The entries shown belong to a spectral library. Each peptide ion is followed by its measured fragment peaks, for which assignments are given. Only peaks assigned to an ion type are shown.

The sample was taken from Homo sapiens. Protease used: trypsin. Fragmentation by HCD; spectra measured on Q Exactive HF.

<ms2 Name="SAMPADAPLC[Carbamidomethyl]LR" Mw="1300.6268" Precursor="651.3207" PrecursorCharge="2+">
<peak_mz>104.053 131.082 141.102 159.077 169.097 175.119 284.124 288.202 290.117 355.161 448.234 497.762 506.766 561.320 572.283 641.343 658.370 729.408 844.434 915.472 1012.524</peak_mz>
<h>784 118 285 227 258 117 405 41 51 232 54 40 473 44 48 64 829 708 582 434 1000</h>
<ion>"immonium M" "a2" "internal PA-CO" "b2" "internal PA" "y1" "internal PAD" "y2" "b3" "internal PADA" "y3" "y9-H2O^2+" "y9^2+" "y4" "y10^2+" "y5-NH3" "y5" "y6" "y7" "y8" "y9"</ion>
</ms2>
Estimated confidence: confident

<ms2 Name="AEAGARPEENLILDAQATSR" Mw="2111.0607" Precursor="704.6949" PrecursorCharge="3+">
<peak_mz>173.092 175.119 201.087 434.239 513.234 556.286 562.295 569.779 633.332 748.360 861.443 956.501 974.523 1025.463 1110.550 1138.551 1251.635</peak_mz>
<h>231 124 280 150 140 139 177 133 514 660 1000 231 287 523 221 522 134</h>
<ion>"a2" "y1" "b2" "y4" "b10^2+" "b6" "y5" "b11^2+" "y6" "y7" "y8" "y18^2+" "y9" "b10" "a11" "b11" "b12"</ion>
</ms2>
Estimated confidence: confident

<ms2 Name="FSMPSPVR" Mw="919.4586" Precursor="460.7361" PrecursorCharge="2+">
<peak_mz>70.065 72.081 104.053 120.081 175.119 207.113 217.097 235.108 278.166 354.213 371.239 458.271 537.311 538.301 555.325 686.369 773.396</peak_mz>
<h>317 693 738 729 271 232 115 210 153 81 100 100 53 59 1000 170 173</h>
<ion>"immonium P" "immonium V" "immonium M" "immonium F" "y1" "a2" "b2-H2O" "b2" "y5^2+" "y3-NH3" "y3" "y4" "y5-H2O" "y5-NH3" "y5" "y6" "y7"</ion>
</ms2>
Estimated confidence: confident